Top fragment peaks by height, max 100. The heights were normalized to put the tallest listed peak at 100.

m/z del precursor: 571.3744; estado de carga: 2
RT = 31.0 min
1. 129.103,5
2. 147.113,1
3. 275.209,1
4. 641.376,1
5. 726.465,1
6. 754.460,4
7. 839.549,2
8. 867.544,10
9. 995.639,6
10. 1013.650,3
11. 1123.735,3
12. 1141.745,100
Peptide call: RLVQGSILKK
Probability: 90%
Not ruled out: none found
PTMs: none
Explained intensity: 96%
Bonds covered: 4 of 9
Ion assignments:
129.103	y1-H2O
147.113	y1
275.209	y2
641.376	b6
726.465	a7
754.460	b7
839.549	a8
867.544	b8
995.639	b9
1141.745	precursor

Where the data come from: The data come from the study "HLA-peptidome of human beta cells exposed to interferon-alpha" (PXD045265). The sample analysed here came from Homo sapiens. Recorded for this sample: strain: ECN90 beta-cell line; material: pancreatic beta cells; treatment: interferon-alpha; fraction: even HPLC fractions pool. A protease was not used on the sample before the peptides were measured. The instrument used was Q Exactive HF.